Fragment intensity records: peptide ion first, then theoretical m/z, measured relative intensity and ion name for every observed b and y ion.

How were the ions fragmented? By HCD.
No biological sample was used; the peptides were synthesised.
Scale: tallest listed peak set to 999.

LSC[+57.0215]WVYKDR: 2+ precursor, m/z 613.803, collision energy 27
[175.119,250] "y1"
[201.123,120] "b2"
[290.146,110] "y2"
[361.154,180] "b3"
[418.241,130] "y3"
[433.730,80] "y6^2"
[513.745,979] "y7^2"
[547.233,90] "b4"
[557.261,999] "y8^2"
[581.304,729] "y4"
[646.302,60] "b5"
[680.373,579] "y5"
[809.365,10] "b6"
[866.452,539] "y6"
[1026.483,260] "y7"
[1052.487,100] "b8"
[1113.515,120] "y8"

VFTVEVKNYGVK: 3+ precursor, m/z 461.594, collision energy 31
[147.113,310] "y1"
[246.181,50] "y2"
[247.144,240] "b2"
[303.203,70] "y3"
[348.192,40] "b3"
[354.706,30] "y6^2"
[404.240,140] "y7^2"
[466.266,70] "y4"
[468.761,190] "y8^2"
[518.295,440] "y9^2"
[568.819,999] "y10^2"
[576.303,30] "b5"
[580.309,220] "y5"
[642.353,889] "y11^2"
[708.404,320] "y6"
[807.472,300] "y7"
[936.515,490] "y8"
[1035.583,130] "y9"
[1136.631,20] "y10"
[1137.594,20] "b10"

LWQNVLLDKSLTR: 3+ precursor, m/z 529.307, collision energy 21
[300.171,244] "b2"
[579.846,146] "y10^2"
[643.875,999] "y11^2"
[736.915,219] "y12^2"

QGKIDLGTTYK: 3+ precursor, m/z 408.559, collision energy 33
[147.113,770] "y1"
[186.087,16] "b2"
[256.639,33] "y4^2"
[310.176,982] "y2"
[314.182,82] "b3"
[356.703,16] "b7^2"
[411.224,606] "y3"
[427.266,33] "b4"
[512.271,344] "y4"
[519.795,33] "y9^2"
[539.282,16] "b10^2"
[542.293,65] "b5"
[548.306,33] "y10^2"
[569.293,999] "y5"
[682.377,197] "y6"
[712.399,16] "b7"
[797.404,180] "y7"
[910.488,98] "y8"

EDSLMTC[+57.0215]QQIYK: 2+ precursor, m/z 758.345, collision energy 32
[147.113,240] "y1"
[245.077,180] "b2"
[310.176,340] "y2"
[332.109,360] "b3"
[423.260,120] "y3"
[551.319,90] "y4"
[679.377,50] "y5"
[839.408,350] "y6"
[940.456,999] "y7"
[1071.496,729] "y8"
[1184.580,80] "y9"
[1271.612,100] "y10"

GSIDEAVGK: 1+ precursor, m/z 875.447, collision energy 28
[147.113,70] "y1"
[204.134,340] "y2"
[258.145,40] "b3"
[303.203,999] "y3"
[373.172,210] "b4"
[374.240,799] "y4"
[502.214,220] "b5"
[503.282,579] "y5"
[573.251,959] "b6"
[618.309,330] "y6"
[672.320,599] "b7"
[729.341,110] "b8"
[731.393,110] "y7"
[818.425,30] "y8"

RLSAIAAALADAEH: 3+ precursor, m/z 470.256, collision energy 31
[156.077,969] "y1"
[271.176,30] "b5^2"
[285.119,170] "y2"
[306.695,230] "b6^2"
[328.156,90] "y6^2"
[342.214,260] "b7^2"
[356.156,210] "y3"
[357.224,10] "b3"
[377.732,90] "b8^2"
[428.262,350] "b4"
[471.183,470] "y4"
[541.346,599] "b5"
[542.221,999] "y5"
[612.383,959] "b6"
[655.305,410] "y6"
[683.420,789] "b7"
[726.342,210] "y7"
[754.457,859] "b8"
[797.379,100] "y8"
[867.541,40] "b9"
[868.416,30] "y9"

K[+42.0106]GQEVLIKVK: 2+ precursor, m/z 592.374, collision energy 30
[147.113,490] "y1"
[228.134,729] "b2"
[246.181,579] "y2"
[356.193,539] "b3"
[374.276,999] "y3"
[478.811,120] "y8^2"
[485.235,370] "b4"
[487.360,430] "y4"
[507.321,100] "y9^2"
[519.321,130] "b9^2"
[584.304,220] "b5"
[600.444,579] "y5"
[697.388,380] "b6"
[699.513,440] "y6"
[810.472,390] "b7"
[828.555,589] "y7"
[956.614,430] "y8"
[1013.635,689] "y9"
[1037.635,360] "b9"

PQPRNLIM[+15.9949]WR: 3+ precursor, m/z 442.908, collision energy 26
[175.119,40] "y1"
[226.119,170] "b2"
[353.703,20] "b6^2"
[361.198,10] "y2"
[502.777,10] "y7^2"
[508.234,40] "y3"
[551.303,999] "y8^2"
[615.332,180] "y9^2"
[621.318,10] "y4"
[706.399,20] "b6"

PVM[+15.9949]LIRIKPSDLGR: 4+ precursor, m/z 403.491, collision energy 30
[173.116,30] "y3^2"
[175.119,290] "y1"
[197.128,230] "b2"
[232.140,450] "y2"
[258.149,20] "y7^3"
[322.672,340] "y6^2"
[344.164,120] "b3"
[345.224,989] "y3"
[355.560,40] "b9^3"
[363.720,90] "b6^2"
[384.570,20] "b10^3"
[385.572,30] "y10^3"
[386.719,90] "y7^2"
[420.262,40] "b7^2"
[422.913,80] "b11^3"
[457.248,100] "b4"
[460.251,450] "y4"
[460.607,20] "b12^3"
[472.278,300] "y12^3"
[484.310,509] "b8^2"
[505.301,430] "y13^3"
[521.312,80] "y9^2"
[547.283,470] "y5"
[577.854,280] "y10^2"
[634.396,569] "y11^2"
[644.336,999] "y6"
[707.914,210] "y12^2"
[772.431,90] "y7"
[885.515,40] "y8"